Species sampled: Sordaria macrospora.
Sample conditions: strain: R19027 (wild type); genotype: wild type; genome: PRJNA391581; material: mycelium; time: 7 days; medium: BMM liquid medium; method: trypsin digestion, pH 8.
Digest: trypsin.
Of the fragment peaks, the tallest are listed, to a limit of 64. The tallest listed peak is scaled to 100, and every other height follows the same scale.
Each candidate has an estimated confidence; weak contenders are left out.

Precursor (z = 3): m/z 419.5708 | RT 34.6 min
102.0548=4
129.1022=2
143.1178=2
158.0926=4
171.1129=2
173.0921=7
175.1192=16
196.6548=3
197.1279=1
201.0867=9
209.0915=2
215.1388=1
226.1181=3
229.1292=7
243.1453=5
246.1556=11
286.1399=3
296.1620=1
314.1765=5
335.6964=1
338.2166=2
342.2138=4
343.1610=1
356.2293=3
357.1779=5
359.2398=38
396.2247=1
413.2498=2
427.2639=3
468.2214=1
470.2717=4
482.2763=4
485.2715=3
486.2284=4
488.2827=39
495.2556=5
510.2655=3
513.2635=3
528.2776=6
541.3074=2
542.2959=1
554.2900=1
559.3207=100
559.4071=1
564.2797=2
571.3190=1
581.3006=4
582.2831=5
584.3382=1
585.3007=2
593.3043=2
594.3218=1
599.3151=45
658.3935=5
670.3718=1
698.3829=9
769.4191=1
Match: NKIGDAVAEIAR
Posterior probability: 99%
Competing matches: none in contention
Molecular formula: C53H93N17O18
Monoisotopic mass: 1255.6884 Da
Share of listed intensity explained: 87%
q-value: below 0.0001
Species: Sordaria macrospora
Order not fixed by the main ion series: N1-K2
Peak annotations: 102.0548 [E immonium] | 143.1178 [internal-IG-CO] | 158.0926 [y1-NH3] | 171.1129 [internal-IG] | 173.0921 [internal-AE-CO] | 175.1192 [y1] | 201.0867 [internal-AE] | 226.1181 [b2-NH3] | 229.1292 [y2-NH3] | 243.1453 [b2] | 246.1556 [y2] | 286.1399 [internal-IGD] | 338.2166 [b3-H2O] | 342.2138 [y3-NH3] | 343.1610 [internal-GDAV] | 356.2293 [b3] | 357.1779 [internal-IGDA] | 359.2398 [y3] | 396.2247 [b4-NH3] | 413.2498 [b4] | 470.2717 [y4-H2O] | 488.2827 [y4] | 510.2655 [b5-H2O] | 528.2776 [b5] | 541.3074 [y5-H2O] | 542.2959 [y5-NH3] | 559.3207 [y5] | 571.3190 [a6] | 581.3006 [b6-H2O] | 582.2831 [b6-NH3] | 599.3151 [b6] | 658.3935 [y6] | 698.3829 [b7] | 769.4191 [b8]